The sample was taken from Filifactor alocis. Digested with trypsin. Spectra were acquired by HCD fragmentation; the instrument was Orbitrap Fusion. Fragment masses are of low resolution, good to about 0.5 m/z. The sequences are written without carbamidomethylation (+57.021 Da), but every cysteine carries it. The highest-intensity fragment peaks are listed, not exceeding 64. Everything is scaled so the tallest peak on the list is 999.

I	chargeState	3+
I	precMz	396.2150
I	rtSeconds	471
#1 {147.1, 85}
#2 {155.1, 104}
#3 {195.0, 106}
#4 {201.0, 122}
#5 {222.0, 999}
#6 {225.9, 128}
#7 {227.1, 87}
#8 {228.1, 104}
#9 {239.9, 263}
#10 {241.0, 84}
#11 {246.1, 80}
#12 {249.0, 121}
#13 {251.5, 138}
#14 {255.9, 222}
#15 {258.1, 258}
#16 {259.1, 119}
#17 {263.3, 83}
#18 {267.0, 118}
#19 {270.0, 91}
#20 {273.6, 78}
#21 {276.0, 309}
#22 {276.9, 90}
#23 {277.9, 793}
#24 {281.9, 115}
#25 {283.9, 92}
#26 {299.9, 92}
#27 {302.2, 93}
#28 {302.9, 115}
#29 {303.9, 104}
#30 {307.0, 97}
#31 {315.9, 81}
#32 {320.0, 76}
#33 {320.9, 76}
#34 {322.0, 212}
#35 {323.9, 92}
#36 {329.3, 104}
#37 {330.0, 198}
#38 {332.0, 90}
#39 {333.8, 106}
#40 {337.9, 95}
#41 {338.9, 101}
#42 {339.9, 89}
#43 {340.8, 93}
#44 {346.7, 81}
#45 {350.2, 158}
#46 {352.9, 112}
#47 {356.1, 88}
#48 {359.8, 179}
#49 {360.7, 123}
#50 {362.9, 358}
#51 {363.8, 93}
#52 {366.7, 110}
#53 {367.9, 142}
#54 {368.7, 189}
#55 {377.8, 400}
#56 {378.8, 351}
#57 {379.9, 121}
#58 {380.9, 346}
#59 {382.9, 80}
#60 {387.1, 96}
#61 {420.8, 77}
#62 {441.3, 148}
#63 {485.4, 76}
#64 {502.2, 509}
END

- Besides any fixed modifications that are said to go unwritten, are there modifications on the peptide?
  Modifications to report: none.

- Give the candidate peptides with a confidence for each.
  KAEEVKPEEK, 0.90

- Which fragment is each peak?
  147.1 y1; 276.0 y2; 502.2 y4; 315.9 y5++; 329.3 b3; 420.8 y7-H2O++; 382.9 b7-H2O++